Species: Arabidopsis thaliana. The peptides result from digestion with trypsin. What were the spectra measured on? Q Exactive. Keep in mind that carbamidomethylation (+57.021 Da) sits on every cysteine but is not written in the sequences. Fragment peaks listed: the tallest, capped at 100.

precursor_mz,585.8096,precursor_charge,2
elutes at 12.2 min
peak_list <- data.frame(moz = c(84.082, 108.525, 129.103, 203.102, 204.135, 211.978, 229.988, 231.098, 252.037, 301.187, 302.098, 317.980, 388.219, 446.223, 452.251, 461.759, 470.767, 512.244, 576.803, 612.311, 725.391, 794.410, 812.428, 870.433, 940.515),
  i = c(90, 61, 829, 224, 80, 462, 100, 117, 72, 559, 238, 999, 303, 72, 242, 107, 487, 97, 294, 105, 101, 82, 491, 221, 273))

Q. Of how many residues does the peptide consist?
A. It has 11 residues.

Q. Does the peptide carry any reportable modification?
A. No.

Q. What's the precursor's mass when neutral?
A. From (m/z − 1.00728) × 2 we get 1169.605 Da.

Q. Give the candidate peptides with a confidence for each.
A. TEKSLSHSPGK (99%)

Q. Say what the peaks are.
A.
K-17 immonium 84.082
y_1-18 129.103
a_2 203.102
y_2 204.135
b_2 231.098
y_3 301.187
y_4 388.219
b_4 446.223
y_9-18^2 461.759
y_9^2 470.767
precursor-18^2 576.803
y_6 612.311
y_7 725.391
y_8-18 794.410
y_8 812.428
b_8 870.433
y_9 940.515

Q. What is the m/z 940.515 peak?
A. m/z: 940.515 | Ion: y_9 | Description: the last 9 residues (KSLSHSPGK), charge 1+